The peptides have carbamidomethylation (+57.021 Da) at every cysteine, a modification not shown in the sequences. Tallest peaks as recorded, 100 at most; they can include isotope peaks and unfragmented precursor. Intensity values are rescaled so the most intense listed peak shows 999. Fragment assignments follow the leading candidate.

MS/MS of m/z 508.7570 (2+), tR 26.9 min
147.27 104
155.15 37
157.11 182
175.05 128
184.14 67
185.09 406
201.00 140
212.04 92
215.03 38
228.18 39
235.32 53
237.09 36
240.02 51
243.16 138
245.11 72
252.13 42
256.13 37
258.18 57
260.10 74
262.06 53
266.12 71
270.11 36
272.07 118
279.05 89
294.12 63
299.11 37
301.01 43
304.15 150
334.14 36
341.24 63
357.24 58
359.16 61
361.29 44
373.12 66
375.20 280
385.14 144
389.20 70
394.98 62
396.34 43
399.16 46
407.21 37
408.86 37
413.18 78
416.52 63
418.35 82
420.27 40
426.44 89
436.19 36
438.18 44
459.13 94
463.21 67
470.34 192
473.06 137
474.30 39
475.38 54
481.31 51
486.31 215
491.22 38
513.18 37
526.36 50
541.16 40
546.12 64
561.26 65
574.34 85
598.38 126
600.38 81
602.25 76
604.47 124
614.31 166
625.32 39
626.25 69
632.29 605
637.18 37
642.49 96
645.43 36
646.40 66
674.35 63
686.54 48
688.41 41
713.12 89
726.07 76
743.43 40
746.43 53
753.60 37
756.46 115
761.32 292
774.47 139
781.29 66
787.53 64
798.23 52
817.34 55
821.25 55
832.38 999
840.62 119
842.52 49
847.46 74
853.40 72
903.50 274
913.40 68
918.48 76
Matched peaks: 175.05 [y1 +R] | 304.15 [y2 +E] | 375.20 [y3 +A] | 632.29 [y5 +QE] | 761.32 [y6 +E] | 832.38 [y7 +A] | 903.50 [y8 +A] | 185.09 [b2 +LA] | 256.13 [b3 +A] | 385.14 [b4 +E] | 513.18 [b5 +Q] | 625.32 [b6-NH3] | 228.18 [a3] | 157.11 [a2 or y1-H2O] | 614.31 [y5-H2O or a6]
Assignment: LAAEQEAER
P(correct): 0.99
Runners-up: -
PTMs: none
Calculated mass: 1015.4934 Da
Error: +5.9 ppm
Intensity explained: 39%
Backbone bonds with an ion: 8 of 8
Protein match: serine--tRNA ligase (CGC20_30630, A0A3S5H6H8)
Position in protein: 121-129

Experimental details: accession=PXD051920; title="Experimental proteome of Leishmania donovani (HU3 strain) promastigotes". The sample originates from Leishmania donovani. The sample: strain: HU3; material: promastigote cells; time: mid-logarithmic growth phase; medium: RPMI with 10% fetal bovine serum and hemin. The peptides come from proteins digested with trypsin. Instrument: LTQ Orbitrap Velos. Fragment tolerance: 0.5 m/z.